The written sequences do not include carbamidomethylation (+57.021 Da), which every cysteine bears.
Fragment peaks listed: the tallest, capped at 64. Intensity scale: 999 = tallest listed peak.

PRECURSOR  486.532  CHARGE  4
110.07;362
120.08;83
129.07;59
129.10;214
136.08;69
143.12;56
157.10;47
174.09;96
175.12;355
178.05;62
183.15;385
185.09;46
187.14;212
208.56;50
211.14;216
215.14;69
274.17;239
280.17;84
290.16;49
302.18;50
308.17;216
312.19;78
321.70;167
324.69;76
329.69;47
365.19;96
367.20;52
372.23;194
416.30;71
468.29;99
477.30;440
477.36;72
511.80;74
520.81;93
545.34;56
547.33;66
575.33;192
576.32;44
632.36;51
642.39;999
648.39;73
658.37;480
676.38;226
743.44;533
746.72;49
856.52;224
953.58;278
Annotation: 175.12 y1; 416.30 y3; 545.34 y4; 642.39 y5; 321.70 y5++; 743.44 y6; 372.23 y6++; 856.52 y7; 953.58 y8; 477.30 y8++; 520.81 y9++; 308.17 b3; 365.19 b4; 575.33 b6; 676.38 b7; 468.29 y8-H2O++; 511.80 y9-H2O++; 290.16 b3-H2O; 658.37 b7-H2O; 329.69 b7-H2O++; 143.12 a2; 648.39 a7; 157.10 internal SP-CO; 183.15 internal PL-CO; 185.09 internal SP; 187.14 internal LT-CO; 211.14 internal PL; 215.14 internal LT; 312.19 internal PLT; 110.07 immonium H
Peptide call: GLHGPLTLNSPLTPEKIR
Conf.: 99%
PTMs: none
Formula: C87H147N25O25
Calculated mass: 1942.1000 Da
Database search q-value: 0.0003
Observed mass: 1942.099 Da
Residues whose order the peaks leave open: G1-H3, P5-L6, L8-N9, K16-I17

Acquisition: The sample originates from Homo sapiens. The sample: run type: fraction series; material: kidney cortex biopsy, pooled; fraction: gel slice 06. The digesting enzyme was trypsin. The experiment used Q Exactive HF as its mass spectrometer.